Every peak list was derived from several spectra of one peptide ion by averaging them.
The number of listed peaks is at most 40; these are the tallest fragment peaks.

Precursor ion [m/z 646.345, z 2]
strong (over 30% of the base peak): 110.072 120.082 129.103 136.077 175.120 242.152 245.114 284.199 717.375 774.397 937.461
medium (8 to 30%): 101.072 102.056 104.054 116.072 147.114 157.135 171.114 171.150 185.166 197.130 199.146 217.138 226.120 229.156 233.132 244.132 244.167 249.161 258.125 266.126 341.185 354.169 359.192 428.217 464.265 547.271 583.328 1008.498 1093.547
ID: LGLAYGPGGMSLR
Conf.: 0.99
Lower-ranked matches: nothing close
PTMs: none
Formula: C57H94N16O16S
Labelled peaks: 104.054 [imm(M)] | 136.077 [imm(Y)] | 171.114 [b2] | 175.120 [y1] | 242.152 [GLA internal] | 284.199 [b3] | 359.192 [y7²⁺] | 717.375 [y7] | 774.397 [y8] | 937.461 [y9] | 1008.498 [y10]

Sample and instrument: Sample: Escherichia coli. Peptide fragmentation: HCD.